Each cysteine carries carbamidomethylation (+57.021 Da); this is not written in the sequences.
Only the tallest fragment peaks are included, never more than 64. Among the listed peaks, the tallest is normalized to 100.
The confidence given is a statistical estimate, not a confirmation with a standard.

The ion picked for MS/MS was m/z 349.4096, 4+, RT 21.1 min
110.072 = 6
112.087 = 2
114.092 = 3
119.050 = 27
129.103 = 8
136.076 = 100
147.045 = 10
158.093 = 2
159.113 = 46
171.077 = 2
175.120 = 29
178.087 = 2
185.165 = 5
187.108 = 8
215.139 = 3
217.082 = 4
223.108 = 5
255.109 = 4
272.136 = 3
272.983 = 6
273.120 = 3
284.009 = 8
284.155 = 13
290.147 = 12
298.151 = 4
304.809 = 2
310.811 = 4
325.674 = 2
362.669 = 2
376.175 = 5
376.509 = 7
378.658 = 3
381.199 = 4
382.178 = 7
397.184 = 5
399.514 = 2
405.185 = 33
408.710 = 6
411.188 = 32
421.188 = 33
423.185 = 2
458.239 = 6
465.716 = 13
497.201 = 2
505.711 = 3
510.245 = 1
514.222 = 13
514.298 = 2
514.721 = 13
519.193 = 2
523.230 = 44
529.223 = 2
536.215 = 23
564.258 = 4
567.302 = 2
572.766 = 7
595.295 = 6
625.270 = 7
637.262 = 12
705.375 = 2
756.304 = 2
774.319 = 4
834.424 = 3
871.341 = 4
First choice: YSVDRHTDMDR [0.99]
Calculated monoisotopic mass: 1393.6045 Da
Intensity explained: 68%
Cleavages seen: 10 of 10
Observed mass: 1393.609 Da
Residues whose order the peaks leave open: none
Labelled peaks:
110.07	imm. H
112.09	imm. R-NH3
136.08	imm. Y
158.09	y(1)-NH3
159.11	int SV-CO
175.12	y(1)
187.11	int SV
217.08	int TD
223.11	a(2)
272.14	y(2)-H2O
273.12	y(2)-NH3
290.15	y(2)
310.81	y(7)³⁺
378.66	y(6)-H2O²⁺
382.18	y(9)³⁺
411.19	y(10)³⁺
421.19	y(3)
458.24	int SVDR
465.72	y(7)²⁺
510.25	int DRHT
514.22	y(8)-H2O²⁺
514.72	y(8)-NH3²⁺
519.19	y(4)-NH3
523.23	y(8)²⁺
536.22	y(4)
572.77	y(9)²⁺
637.26	y(5)
774.32	y(6)

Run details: The sample originates from Homo sapiens. Enzymatic digestion was performed using trypsin. Ions fragmented via HCD.